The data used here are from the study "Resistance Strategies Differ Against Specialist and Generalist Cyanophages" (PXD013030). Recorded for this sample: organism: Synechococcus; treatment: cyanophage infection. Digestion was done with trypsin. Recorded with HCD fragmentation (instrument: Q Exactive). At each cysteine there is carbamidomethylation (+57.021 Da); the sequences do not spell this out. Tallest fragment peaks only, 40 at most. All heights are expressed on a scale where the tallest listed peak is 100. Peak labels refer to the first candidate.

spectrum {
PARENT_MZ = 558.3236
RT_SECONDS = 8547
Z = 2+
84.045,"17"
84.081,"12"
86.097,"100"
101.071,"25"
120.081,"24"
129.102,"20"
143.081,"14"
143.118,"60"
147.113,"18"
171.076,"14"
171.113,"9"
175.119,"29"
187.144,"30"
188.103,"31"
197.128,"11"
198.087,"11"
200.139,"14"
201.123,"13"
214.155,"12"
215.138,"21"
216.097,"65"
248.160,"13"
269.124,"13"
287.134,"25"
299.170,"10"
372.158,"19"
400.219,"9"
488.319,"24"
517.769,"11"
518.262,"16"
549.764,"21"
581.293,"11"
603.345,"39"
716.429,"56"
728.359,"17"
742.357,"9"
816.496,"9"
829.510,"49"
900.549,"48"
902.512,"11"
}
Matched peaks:
imm L/I	86.097
b2	216.097
y6	716.429
y7	829.510
y8	900.549
y5	603.345
a2	188.103
int. TI-CO	187.144
y1	175.119
b3	287.134
y4	488.319
int. TI	215.138
b3-H2O	269.124
b2-H2O	198.087
int. TI-H2O	197.128
b4	400.219
Proposed sequence: NTALIDTIVR - confident, 99%
Molecular formula: C48H86N14O16
Calculated mass: 1114.6346 Da
Matched intensity: 59%
Bonds covered: 6 of 9
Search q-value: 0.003
Neutral mass: 1114.633 Da
Peptide ends: one end was not made by the enzyme